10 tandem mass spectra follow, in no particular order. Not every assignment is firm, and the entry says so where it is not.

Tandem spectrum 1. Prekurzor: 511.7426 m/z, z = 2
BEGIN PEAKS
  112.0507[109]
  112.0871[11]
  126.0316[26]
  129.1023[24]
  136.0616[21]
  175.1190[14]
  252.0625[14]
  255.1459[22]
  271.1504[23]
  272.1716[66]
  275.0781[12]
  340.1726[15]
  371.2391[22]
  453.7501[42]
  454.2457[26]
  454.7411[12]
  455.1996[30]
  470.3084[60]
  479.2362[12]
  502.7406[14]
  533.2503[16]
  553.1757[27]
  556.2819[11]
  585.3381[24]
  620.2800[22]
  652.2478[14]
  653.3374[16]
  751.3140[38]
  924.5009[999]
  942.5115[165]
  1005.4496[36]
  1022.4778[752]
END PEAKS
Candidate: RNS[+79.9663]DVVPR (prob. 90%)
Backbone bonds with an ion: 6 of 7
Fragment ions: 112.0871 Imm-R-17, 175.1190 y1, 255.1459 y2-17, 271.1504 b2, 272.1716 y2, 340.1726 b3-98, 371.2391 y3, 455.1996 b4-98, 470.3084 y4, 502.7406 p-18^2, 553.1757 b4, 585.3381 y5, 652.2478 b5, 653.3374 b6-98, 751.3140 b6, 1022.4778 p

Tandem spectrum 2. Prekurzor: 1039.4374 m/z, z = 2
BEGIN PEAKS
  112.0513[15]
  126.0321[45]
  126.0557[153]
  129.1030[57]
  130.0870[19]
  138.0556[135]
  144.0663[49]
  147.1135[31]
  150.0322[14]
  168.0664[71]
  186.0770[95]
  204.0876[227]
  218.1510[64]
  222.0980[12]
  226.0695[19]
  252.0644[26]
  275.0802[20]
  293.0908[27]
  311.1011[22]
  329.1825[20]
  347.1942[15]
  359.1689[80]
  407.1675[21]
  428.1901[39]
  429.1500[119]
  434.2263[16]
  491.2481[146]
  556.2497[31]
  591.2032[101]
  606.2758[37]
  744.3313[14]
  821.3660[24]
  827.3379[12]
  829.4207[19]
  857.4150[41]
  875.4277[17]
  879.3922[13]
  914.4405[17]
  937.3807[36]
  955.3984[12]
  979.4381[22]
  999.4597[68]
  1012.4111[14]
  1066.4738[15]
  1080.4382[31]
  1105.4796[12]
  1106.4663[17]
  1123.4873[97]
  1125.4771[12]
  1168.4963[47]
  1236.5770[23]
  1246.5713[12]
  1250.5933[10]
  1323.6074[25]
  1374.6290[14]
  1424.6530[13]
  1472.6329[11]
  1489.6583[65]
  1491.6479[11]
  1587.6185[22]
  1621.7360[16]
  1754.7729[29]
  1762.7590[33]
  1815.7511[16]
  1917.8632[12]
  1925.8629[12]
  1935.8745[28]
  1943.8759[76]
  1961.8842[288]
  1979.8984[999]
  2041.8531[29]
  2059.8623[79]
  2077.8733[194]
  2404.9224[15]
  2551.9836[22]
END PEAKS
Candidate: RSDS[+79.9663]QTSIGSTGSQDGSEAK (prob. 95%)
Backbone bonds with an ion: 14 of 19
Fragment ions: 129.1030 y1-18, 130.0870 y1-17, 147.1135 y1, 218.1510 y2, 329.1825 y3-18, 347.1942 y3, 359.1689 b3, 428.1901 b4-98, 434.2263 y4, 491.2481 y5, 556.2497 b5-98, 606.2758 y6, 744.3313 b7-98, 821.3660 y8, 857.4150 b8-98, 914.4405 b9-98, 937.3807 b8-18, 955.3984 b8, 979.4381 y10, 1012.4111 b9, 1066.4738 y11, 1105.4796 y12-18, 1106.4663 y12-17, 1123.4873 y12, 1236.5770 y13, 1246.5713 b13-98, 1323.6074 y14, 1374.6290 b14-98, 1424.6530 y15, 1489.6583 b15-98, 1621.7360 y17-98, 1762.7590 b18-98, 2077.8733 p

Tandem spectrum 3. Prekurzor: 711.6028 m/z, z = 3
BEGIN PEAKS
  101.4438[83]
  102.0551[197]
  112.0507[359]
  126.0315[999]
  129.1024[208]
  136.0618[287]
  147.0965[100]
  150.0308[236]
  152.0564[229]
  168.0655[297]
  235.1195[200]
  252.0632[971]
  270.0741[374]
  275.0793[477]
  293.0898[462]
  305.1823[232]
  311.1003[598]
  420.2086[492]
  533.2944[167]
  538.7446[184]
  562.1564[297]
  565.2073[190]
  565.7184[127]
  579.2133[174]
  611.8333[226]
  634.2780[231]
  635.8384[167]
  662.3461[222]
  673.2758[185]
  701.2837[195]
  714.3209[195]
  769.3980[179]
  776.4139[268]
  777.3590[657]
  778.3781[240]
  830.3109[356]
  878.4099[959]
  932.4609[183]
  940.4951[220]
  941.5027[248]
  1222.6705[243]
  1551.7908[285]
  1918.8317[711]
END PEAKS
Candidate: HPVT[+79.9663]EGEES[+79.9663]ETDEIDASK (prob. 99%)
Backbone bonds with an ion: 7 of 17
Fragment ions: 102.0551 Imm-E, 129.1024 y1-18, 235.1195 b2, 305.1823 y3, 420.2086 y4, 533.2944 y5, 538.7446 y10-98^2, 579.2133 b10-98^2, 777.3590 y7, 830.3109 b7, 878.4099 y8

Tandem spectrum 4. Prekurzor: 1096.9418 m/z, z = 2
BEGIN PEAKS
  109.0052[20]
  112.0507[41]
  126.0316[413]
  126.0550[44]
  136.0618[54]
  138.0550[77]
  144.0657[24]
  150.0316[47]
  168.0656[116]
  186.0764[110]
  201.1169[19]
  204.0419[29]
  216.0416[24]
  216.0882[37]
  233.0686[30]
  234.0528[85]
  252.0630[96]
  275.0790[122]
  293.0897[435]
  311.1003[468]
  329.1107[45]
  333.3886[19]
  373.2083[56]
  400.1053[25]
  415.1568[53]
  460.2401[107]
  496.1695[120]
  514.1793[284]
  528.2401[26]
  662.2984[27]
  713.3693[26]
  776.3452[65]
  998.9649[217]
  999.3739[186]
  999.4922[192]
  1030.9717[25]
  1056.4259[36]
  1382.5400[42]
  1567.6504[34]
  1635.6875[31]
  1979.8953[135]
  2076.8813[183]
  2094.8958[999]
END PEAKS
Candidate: ANNDIGKS[+79.9663]QES[+79.9663]INSDSPEK (prob. 90%)
Backbone bonds with an ion: 7 of 18
Fragment ions: 373.2083 y3, 415.1568 b4, 460.2401 y4, 528.2401 b5, 662.2984 y6, 776.3452 y7, 1056.4259 y9, 1382.5400 y12-98, 1567.6504 y14-98

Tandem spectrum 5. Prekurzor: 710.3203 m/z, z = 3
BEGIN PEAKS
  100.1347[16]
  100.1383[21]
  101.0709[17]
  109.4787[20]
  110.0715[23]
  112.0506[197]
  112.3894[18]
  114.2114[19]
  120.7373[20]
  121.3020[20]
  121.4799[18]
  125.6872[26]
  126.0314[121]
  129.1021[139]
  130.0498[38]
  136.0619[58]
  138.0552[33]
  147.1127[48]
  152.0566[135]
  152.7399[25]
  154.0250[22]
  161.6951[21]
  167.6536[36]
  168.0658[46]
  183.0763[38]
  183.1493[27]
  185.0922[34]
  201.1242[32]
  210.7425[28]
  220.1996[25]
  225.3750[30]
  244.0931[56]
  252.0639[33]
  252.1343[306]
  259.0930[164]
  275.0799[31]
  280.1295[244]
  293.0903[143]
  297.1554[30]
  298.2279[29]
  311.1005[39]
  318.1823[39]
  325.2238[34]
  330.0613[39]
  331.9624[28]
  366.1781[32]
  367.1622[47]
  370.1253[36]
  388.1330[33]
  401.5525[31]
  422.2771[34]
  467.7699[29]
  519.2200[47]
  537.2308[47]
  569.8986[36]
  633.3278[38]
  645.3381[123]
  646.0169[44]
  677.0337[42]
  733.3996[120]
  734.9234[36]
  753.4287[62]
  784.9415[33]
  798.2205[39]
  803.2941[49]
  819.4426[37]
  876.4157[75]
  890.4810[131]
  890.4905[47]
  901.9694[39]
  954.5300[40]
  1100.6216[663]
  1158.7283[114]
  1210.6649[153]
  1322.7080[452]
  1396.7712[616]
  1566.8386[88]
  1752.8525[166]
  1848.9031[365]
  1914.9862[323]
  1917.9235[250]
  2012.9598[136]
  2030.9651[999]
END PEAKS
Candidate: [+42.0106]-AS[+79.9663]PSTS[+79.9663]PAQPLHVQHLEK (prob. 95%)
Backbone bonds with an ion: 6 of 17
Fragment ions: 101.0709 Imm-Q, 110.0715 Imm-H, 129.1021 y1-18, 147.1127 y1, 183.0763 b2-98, 280.1295 b3-98, 297.1554 internal PAQ, 367.1622 b4-98, 733.3996 y13-98^2, 753.4287 y6, 803.2941 b8-98, 890.4810 y7, 1100.6216 y9, 1210.6649 y10-18, 1396.7712 y12, 1566.8386 y14-98, 1848.9031 y16, 1917.9235 y17-98

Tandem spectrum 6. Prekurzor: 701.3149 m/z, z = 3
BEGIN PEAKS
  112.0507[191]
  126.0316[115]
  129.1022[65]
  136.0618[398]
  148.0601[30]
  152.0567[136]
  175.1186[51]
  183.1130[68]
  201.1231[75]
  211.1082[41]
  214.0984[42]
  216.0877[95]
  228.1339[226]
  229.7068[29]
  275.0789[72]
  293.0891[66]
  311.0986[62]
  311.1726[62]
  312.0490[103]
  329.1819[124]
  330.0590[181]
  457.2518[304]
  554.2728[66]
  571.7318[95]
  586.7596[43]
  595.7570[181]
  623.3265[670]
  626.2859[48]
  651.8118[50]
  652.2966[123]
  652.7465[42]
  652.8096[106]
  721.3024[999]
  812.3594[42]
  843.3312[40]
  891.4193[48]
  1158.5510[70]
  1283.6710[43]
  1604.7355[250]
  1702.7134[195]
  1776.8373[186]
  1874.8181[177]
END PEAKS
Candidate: LNTAGSSSKS[+79.9663]PTGIPS[+79.9663]PGQR (prob. 50%); or LNTAGS[+79.9663]SSKSPTGIPS[+79.9663]PGQR (prob. 15%); or LNTAGSSS[+79.9663]KSPTGIPS[+79.9663]PGQR (prob. 10%); or LNTAGSS[+79.9663]SKSPTGIPS[+79.9663]PGQR (prob. 10%)
Positional isomers that this scan does not fully resolve.
Fragment ions for the leading candidate: 175.1186 y1, 211.1082 b2-17, 228.1339 b2, 311.1726 b3-18, 329.1819 b3, 457.2518 y4, 623.3265 y6-98, 721.3024 y6, 1604.7355 y16-98, 1702.7134 y16, 1776.8373 y18-98, 1874.8181 y18

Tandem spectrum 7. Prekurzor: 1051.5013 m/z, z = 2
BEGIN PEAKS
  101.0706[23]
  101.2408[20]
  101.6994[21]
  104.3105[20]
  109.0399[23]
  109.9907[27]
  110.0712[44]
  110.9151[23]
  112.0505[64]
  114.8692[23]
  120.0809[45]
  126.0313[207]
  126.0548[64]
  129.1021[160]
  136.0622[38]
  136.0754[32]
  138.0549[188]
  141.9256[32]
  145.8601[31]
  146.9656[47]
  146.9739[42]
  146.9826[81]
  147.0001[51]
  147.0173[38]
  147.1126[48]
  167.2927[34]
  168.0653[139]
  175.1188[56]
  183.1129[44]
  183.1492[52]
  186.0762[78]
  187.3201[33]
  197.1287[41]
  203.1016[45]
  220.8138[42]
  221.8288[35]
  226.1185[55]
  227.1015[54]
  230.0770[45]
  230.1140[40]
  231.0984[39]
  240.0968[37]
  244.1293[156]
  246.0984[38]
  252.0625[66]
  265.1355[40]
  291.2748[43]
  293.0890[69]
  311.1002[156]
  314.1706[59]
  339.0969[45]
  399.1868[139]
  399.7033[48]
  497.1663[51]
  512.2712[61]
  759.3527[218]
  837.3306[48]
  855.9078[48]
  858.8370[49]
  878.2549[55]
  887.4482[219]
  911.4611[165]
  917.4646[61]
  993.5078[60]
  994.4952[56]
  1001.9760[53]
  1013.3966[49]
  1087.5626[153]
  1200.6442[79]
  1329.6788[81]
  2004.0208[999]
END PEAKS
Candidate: S[+79.9663]ITDLYEITVKPEQEEK (prob. 99%)
Backbone bonds with an ion: 8 of 16
Fragment ions: 101.0706 Imm-Q, 129.1021 y1-18, 136.0754 Imm-Y, 147.1126 y1, 183.1129 b2-98, 399.1868 b4-98, 497.1663 b4, 512.2712 b5-98, 759.3527 y6, 887.4482 y7, 911.4611 y15^2, 917.4646 b8-98, 1087.5626 y9, 1200.6442 y10, 1329.6788 y11

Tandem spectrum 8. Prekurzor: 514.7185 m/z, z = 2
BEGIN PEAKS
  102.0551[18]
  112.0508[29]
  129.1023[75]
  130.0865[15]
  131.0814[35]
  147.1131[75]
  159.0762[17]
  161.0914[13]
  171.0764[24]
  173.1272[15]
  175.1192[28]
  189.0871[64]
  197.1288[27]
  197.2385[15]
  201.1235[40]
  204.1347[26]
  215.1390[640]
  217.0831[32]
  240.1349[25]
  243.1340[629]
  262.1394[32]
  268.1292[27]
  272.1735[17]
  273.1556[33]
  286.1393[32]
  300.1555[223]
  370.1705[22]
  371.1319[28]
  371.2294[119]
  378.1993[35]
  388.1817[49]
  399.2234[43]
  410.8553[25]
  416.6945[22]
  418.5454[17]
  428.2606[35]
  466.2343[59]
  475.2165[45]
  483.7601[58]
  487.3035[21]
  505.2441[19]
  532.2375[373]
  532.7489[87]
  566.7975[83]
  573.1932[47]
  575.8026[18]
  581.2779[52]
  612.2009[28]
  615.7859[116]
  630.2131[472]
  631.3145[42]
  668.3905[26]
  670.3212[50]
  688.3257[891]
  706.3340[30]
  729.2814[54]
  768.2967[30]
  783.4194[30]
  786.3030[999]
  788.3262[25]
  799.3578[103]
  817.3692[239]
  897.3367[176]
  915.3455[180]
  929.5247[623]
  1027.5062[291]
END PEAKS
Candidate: IEGVGSDS[+79.9663]GK (prob. 98%)
Backbone bonds with an ion: 8 of 9
Fragment ions: 102.0551 Imm-E, 129.1023 y1-18, 130.0865 y1-17, 147.1131 y1, 204.1347 y2, 215.1390 a2, 243.1340 b2, 268.1292 internal EGV-18, 273.1556 y3-98, 286.1393 internal EGV, 300.1555 b3, 371.1319 y3, 371.2294 a4, 388.1817 y4-98, 399.2234 b4, 475.2165 y5-98, 532.2375 y6-98, 573.1932 y5, 612.2009 y6-18, 630.2131 y6, 688.3257 y8-98, 729.2814 y7, 768.2967 y8-18, 786.3030 y8, 817.3692 y9-98, 897.3367 y9-18, 915.3455 y9

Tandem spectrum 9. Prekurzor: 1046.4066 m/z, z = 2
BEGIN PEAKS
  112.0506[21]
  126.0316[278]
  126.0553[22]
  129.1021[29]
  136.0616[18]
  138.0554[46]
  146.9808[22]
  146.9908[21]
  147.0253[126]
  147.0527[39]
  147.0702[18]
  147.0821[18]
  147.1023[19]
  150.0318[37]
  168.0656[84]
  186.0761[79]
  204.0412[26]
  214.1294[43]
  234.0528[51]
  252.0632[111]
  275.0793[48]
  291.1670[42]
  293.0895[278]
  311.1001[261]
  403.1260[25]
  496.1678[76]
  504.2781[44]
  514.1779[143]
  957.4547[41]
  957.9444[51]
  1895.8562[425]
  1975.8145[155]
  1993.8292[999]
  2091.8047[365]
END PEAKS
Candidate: RGSDDS[+79.9663]INAAY[+79.9663]YDNVGSK (prob. 15%); or RGS[+79.9663]DDS[+79.9663]INAAYYDNVGSK (prob. 15%); or RGS[+79.9663]DDSINAAY[+79.9663]YDNVGSK (prob. 10%); or RGSDDS[+79.9663]INAAYY[+79.9663]DNVGSK (prob. 10%)
Positional isomers that this scan does not fully resolve.
Fragment ions for the leading candidate: 129.1021 y1-18, 214.1294 b2, 291.1670 y3, 504.2781 y5, 2091.8047 p

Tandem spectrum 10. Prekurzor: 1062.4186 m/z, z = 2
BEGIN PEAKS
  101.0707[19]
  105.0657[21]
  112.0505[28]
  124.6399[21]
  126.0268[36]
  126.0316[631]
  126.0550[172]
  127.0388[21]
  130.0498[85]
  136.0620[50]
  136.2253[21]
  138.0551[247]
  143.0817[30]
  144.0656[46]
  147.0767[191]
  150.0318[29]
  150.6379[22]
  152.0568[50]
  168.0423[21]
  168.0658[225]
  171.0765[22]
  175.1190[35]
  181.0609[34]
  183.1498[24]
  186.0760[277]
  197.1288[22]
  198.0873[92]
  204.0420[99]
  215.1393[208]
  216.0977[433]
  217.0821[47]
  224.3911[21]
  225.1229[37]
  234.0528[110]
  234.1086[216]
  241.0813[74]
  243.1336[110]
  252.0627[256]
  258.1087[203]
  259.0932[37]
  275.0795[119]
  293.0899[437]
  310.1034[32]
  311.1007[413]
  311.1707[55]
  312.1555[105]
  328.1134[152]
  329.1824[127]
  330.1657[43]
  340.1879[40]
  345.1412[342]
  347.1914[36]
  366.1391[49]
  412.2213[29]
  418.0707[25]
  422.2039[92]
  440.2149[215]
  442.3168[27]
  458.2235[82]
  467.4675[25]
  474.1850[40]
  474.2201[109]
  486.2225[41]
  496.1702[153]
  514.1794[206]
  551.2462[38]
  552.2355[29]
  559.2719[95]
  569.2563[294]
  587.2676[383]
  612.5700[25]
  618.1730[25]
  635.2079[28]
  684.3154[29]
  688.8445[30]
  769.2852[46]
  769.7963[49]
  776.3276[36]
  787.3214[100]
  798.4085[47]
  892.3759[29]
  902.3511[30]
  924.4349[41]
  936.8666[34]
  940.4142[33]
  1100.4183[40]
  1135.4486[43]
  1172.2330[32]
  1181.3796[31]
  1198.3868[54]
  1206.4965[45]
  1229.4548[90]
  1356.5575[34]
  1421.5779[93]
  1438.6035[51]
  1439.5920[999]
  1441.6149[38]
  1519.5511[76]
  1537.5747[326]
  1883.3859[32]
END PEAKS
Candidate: [+42.0106]-TSENIPGPT[+79.9663]PSGSAGYS[+79.9663]GSR (prob. 20%); or [+42.0106]-TSENIPGPT[+79.9663]PSGSAGYSGS[+79.9663]R (prob. 15%); or [+42.0106]-TSENIPGPTPSGS[+79.9663]AGYS[+79.9663]GSR (prob. 10%); or [+42.0106]-TSENIPGPT[+79.9663]PSGS[+79.9663]AGYSGSR (prob. 5%)
Positional isomers that this scan does not fully resolve.
Fragment ions for the leading candidate: 144.0656 b1, 175.1190 y1, 198.0873 internal GSA-18, 216.0977 internal GSA, 474.1850 b4, 559.2719 a5, 569.2563 b5-18, 587.2676 b5, 635.2079 y12-17^2, 684.3154 b6, 769.2852 y15^2, 1439.5920 y15-98, 1519.5511 y15-18, 1537.5747 y15

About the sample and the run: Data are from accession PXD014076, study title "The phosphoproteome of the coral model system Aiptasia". Sampled organism(s): Exaiptasia diaphana. Phosphoproteomics of the sea anemone Aiptasia comparing aposymbiotic (symbiont-free) and symbiotic anemones. The digesting enzyme was trypsin. The software merged each recognised isotope cluster into one peak at charge 1.